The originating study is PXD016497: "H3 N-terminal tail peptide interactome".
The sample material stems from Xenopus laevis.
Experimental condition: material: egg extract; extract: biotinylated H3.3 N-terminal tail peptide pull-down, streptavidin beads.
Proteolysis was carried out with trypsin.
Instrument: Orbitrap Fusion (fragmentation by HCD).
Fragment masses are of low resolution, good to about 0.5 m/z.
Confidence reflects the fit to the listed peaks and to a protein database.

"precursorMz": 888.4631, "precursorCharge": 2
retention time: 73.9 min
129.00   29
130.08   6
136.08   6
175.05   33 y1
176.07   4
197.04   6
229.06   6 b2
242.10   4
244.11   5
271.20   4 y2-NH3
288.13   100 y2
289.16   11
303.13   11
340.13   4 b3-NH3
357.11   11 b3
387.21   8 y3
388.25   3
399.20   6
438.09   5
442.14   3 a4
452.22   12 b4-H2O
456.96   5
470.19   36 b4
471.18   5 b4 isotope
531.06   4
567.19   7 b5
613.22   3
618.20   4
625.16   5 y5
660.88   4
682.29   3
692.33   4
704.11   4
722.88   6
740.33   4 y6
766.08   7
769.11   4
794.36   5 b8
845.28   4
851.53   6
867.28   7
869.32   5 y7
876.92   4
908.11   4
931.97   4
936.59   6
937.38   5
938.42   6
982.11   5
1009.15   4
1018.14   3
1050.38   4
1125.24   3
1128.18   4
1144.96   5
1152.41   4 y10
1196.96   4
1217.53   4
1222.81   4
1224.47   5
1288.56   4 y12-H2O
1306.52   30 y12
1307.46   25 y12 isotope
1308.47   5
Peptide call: VEKIPGGIIEDSC(+47.98)VLR
Certainty: probable, 85%
Modifications: trioxidation on C13 | Formula: C75H130N20O27S | Monoisotopic mass: 1774.9135 Da | Precursor mass error: -1.0 ppm | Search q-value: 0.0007